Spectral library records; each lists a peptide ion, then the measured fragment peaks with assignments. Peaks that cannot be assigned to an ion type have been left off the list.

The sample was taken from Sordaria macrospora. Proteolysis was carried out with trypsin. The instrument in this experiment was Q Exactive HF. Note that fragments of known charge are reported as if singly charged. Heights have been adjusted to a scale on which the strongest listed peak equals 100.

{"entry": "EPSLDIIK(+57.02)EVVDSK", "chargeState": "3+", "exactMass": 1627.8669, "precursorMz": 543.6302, "Mz": [129.103, 130.087, 147.113, 173.129, 183.113, 185.092, 199.108, 201.124, 209.092, 216.135, 229.119, 234.145, 296.126, 316.151, 349.172, 409.206, 429.235, 448.241, 524.235, 547.306, 676.356, 741.412, 861.471, 974.553, 1202.665, 1402.780], "h": [35, 10, 24, 60, 5, 6, 5, 41, 60, 13, 17, 100, 27, 43, 20, 6, 12, 17, 22, 19, 27, 11, 54, 46, 67, 35], "ion": ["y1-H2O", "y1-NH3", "y1", "internal SL-CO", "internal SL-H2O", "internal PS", "a2", "internal SL", "b2-H2O", "y2-H2O", "internal LD", "y2", "b3-H2O", "internal SLD", "y3", "b4-H2O", "internal SLDI", "y4", "b5-H2O", "y5", "y6", "y13-H2O++", "y7", "y8", "y10", "y12"]}
Assignment confidence: highly likely

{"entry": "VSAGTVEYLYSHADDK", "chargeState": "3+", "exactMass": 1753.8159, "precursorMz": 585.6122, "Mz": [129.102, 130.087, 131.082, 136.076, 147.113, 159.077, 159.113, 169.097, 173.129, 187.108, 189.088, 201.123, 212.103, 216.099, 229.118, 230.114, 240.134, 262.140, 315.166, 317.147, 377.168, 398.205, 448.206, 672.296, 835.358, 948.444, 1111.504, 1222.533, 1240.553, 1339.603], "h": [29, 12, 21, 60, 26, 28, 64, 38, 55, 56, 24, 39, 17, 17, 23, 20, 38, 45, 13, 14, 12, 23, 20, 65, 97, 69, 100, 16, 81, 22], "ion": ["y1-H2O", "y1-NH3", "internal SA-CO", "imm. Y", "y1", "internal SA", "a2", "b2-H2O", "internal TV-CO", "b2", "y3++", "internal TV", "internal AGT-H2O", "internal SAG", "internal VE", "internal AGT", "b3-H2O", "y2", "b4", "internal SAGT", "y3", "b5-H2O", "y4", "y6", "y7", "y8", "y9", "y10-H2O", "y10", "y11"]}
Assignment confidence: almost certain

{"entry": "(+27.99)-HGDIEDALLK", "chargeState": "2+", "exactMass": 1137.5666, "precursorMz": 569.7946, "Mz": [84.045, 84.082, 86.097, 102.055, 110.072, 129.103, 130.086, 138.067, 147.113, 157.134, 166.062, 185.129, 195.088, 201.124, 223.084, 229.118, 260.197, 286.141, 338.110, 444.317, 451.198, 677.255, 688.386, 695.266, 738.303, 748.288, 766.303, 861.366, 879.380, 973.526], "h": [8, 17, 100, 6, 31, 30, 22, 6, 39, 6, 28, 6, 6, 16, 8, 9, 20, 8, 22, 9, 7, 7, 5, 17, 7, 10, 36, 7, 9, 8], "ion": ["imm. E-H2O", "imm. K-NH3", "imm. L/I", "imm. E", "imm. H", "y1-H2O", "y1-NH3", "a1", "y1", "internal AL-CO", "b1", "internal AL", "a2", "internal DI-CO", "b2", "internal DI", "y2", "internal GDI", "b3", "y4", "b4", "b6-H2O", "y6", "b6", "a7", "b7-H2O", "b7", "b8-H2O", "b8", "y9"]}
Assignment confidence: highly likely

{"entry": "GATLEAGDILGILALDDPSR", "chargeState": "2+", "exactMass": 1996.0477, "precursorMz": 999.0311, "Mz": [175.119, 185.092, 187.144, 197.128, 212.103, 215.139, 230.114, 243.134, 315.203, 325.187, 326.169, 341.194, 342.177, 343.199, 344.181, 359.204, 373.135, 444.247, 454.231, 472.240, 474.231, 525.270, 543.279, 582.290, 589.258, 697.315, 702.342, 715.325, 773.380, 810.399, 828.411, 886.464, 923.483, 941.496, 980.511, 1056.570, 1169.653, 1282.738, 1397.763, 1454.785, 1525.824, 1636.850, 1654.865], "h": [6, 3, 5, 3, 13, 6, 17, 6, 3, 11, 3, 3, 3, 5, 4, 100, 3, 4, 12, 7, 28, 10, 5, 3, 12, 6, 16, 8, 28, 9, 9, 39, 4, 3, 3, 78, 61, 20, 12, 52, 38, 3, 20], "ion": ["y1", "internal PS", "internal TL-CO", "internal TL-H2O", "b3-H2O", "internal TL", "b3", "internal LE", "a4", "b4-H2O", "internal TLE-H2O", "y3-H2O", "y3-NH3", "b4", "internal TLE", "y3", "internal EAGD", "a5", "b5-H2O", "b5", "y4", "b6-H2O", "b6", "b7-H2O", "y5", "b8-H2O", "y6", "b8", "y7", "b9-H2O", "b9", "y8", "b10-H2O", "b10", "b11-H2O", "y10", "y11", "y12", "y13", "y14", "y15", "y16-H2O", "y16"]}
Assignment confidence: almost certain